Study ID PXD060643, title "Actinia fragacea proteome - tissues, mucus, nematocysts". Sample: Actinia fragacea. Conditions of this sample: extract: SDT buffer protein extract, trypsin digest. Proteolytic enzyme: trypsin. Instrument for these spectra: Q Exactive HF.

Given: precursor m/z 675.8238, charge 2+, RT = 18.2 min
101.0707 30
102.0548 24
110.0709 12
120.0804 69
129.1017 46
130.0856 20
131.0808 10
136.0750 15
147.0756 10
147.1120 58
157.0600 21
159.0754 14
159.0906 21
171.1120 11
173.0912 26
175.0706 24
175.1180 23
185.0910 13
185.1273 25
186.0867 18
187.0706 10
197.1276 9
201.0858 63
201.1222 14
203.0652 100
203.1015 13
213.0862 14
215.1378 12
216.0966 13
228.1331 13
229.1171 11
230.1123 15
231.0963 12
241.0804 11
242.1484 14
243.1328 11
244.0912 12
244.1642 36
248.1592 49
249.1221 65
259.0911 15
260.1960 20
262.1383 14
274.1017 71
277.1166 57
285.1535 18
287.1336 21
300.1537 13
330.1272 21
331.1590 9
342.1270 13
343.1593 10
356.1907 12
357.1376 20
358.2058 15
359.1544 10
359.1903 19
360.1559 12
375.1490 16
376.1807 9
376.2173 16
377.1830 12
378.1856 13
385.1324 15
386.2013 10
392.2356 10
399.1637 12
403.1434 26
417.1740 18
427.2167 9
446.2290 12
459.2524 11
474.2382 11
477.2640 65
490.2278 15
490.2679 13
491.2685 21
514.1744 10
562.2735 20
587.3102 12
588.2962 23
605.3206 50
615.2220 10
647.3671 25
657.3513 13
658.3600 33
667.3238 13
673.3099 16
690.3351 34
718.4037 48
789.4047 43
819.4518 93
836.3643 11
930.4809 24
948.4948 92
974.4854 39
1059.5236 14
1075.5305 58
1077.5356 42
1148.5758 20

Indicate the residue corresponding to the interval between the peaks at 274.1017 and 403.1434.
The two peaks differ by 129.0417; this matches glutamate (E), residue mass 129.0426.

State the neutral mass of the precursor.
1349.633 Da, the result of (m/z minus 1.00728) times 2.

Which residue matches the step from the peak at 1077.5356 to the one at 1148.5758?
For a gap of 71.0402, the match is alanine (A), with residue mass 71.0371.

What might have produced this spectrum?
SDAEETLQTQTK - 99%

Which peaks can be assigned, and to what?
y1 at 147.1120, y2 at 248.1592, y3 at 376.2173, y4 at 477.2640, y5 at 605.3206, y6 at 718.4037, y7 at 819.4518, y8 at 948.4948, y9 at 1077.5356, y10 at 1148.5758, b2 at 203.0652, b3 at 274.1017, b4 at 403.1434, y1-H2O at 129.1017, y1-NH3 at 130.0856, y3-H2O at 358.2058, y3-NH3 at 359.1903, y4-H2O at 459.2524, y5-H2O at 587.3102, y5-NH3 at 588.2962, y8-H2O at 930.4809, y9-H2O at 1059.5236, b4-H2O at 385.1324, b5-H2O at 514.1744, b6-H2O at 615.2220, a2 at 175.0706, a4 at 375.1490, AEE internal at 330.1272, TQT internal at 331.1590, imm. Q at 101.0707, imm. E at 102.0548

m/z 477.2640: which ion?
Peak at m/z 477.2640, assigned y4: the last 4 residues (TQTK), charge 1+.

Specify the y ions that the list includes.
y1, y2, y3, y4, y5, y6, y7, y8, y9 and y10.

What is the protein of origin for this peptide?
Early endosome antigen 1-like (LOC116305142, A0A6P8IUA8, Actinia tenebrosa), residues 534 to 545.

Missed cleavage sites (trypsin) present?
Count: 0.